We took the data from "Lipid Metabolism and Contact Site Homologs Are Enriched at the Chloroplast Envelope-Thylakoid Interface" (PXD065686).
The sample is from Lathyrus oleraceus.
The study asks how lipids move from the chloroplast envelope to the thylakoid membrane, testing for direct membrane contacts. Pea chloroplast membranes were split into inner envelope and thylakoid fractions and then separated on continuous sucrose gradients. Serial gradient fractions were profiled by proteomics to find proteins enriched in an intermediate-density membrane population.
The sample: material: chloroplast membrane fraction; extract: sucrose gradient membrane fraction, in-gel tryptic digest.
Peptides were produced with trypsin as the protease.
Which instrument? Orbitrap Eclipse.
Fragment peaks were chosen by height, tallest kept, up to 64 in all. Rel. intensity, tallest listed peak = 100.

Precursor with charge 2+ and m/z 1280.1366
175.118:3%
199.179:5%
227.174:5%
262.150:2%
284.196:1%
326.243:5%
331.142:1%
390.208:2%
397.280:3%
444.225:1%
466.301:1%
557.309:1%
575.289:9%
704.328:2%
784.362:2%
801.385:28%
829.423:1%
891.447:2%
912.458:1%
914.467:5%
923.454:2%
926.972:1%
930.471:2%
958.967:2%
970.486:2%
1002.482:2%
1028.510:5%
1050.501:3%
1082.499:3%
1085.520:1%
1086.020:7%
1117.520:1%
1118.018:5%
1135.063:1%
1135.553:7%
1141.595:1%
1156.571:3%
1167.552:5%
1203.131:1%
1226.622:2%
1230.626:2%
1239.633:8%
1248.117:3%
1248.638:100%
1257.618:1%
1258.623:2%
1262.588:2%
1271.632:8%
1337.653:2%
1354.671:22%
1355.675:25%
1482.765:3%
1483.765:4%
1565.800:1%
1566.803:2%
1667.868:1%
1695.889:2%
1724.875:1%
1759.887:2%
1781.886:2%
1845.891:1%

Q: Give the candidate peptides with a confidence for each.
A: IIVAC[+57.0215]SAGGTM[+15.9949]KPTQNLPEGQQSR
Confidence: 99%
Lower-ranked matches: -

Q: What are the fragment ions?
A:
  175.118 y1
  199.179 a2
  227.174 b2
  262.150 y2
  284.196 int. IVA
  326.243 b3
  331.142 int. VAC[+57.0215]
  390.208 y3
  397.280 b4
  444.225 int. IVAC[+57.0215]
  557.309 b5
  575.289 y5
  704.328 y6
  784.362 y7-NH3
  801.385 y7
  829.423 b9
  912.458 b10-H2O
  914.467 y8
  930.471 b10
  1028.510 y9
  1085.520 b21++
  1117.520 y21++
  1141.595 b12-CH4SO
  1156.571 y10
  1257.618 y11
  1271.632 precursor-NH3++
  1337.653 y12-NH3
  1354.671 y12
  1355.675 y12 isotope
  1482.765 y13
  1483.765 y13 isotope
  1565.800 y14-CH4SO
  1566.803 y14-CH4SO isotope

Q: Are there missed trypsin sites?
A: No, none.

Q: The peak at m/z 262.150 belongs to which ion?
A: The m/z 262.150 peak is y2, meaning the last 2 residues (SR), charge 1+.